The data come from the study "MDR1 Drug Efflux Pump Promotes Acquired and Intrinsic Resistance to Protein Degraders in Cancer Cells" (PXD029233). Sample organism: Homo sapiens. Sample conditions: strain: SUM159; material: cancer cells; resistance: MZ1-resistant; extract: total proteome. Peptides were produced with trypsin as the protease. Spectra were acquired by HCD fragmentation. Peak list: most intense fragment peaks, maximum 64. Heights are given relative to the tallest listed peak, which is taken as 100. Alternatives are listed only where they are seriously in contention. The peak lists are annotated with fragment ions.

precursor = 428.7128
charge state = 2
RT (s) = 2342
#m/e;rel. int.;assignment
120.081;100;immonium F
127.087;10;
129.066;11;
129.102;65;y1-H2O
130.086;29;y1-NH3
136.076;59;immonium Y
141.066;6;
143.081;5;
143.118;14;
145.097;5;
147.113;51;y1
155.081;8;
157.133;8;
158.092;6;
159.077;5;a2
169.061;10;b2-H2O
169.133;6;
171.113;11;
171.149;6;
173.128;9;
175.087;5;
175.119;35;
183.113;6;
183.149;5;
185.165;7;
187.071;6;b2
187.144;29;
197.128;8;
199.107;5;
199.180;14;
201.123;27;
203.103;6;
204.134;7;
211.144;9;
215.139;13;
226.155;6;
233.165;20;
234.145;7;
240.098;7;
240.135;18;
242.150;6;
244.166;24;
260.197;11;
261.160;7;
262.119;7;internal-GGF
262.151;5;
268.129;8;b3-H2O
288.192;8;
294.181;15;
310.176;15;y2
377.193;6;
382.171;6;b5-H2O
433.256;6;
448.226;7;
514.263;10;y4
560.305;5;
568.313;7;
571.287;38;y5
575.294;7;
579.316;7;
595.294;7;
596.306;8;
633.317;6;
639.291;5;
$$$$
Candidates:
1) EGVGGFYK | almost certain
Modified residues: none
Formula: C40H57N9O12
Precursor error: -1.9 ppm
Explained intensity: 46%
Backbone bonds with an ion: 5 of 7
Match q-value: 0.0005
Organism: Homo sapiens
Order not shown by the fragments: E1-G2, G5-F6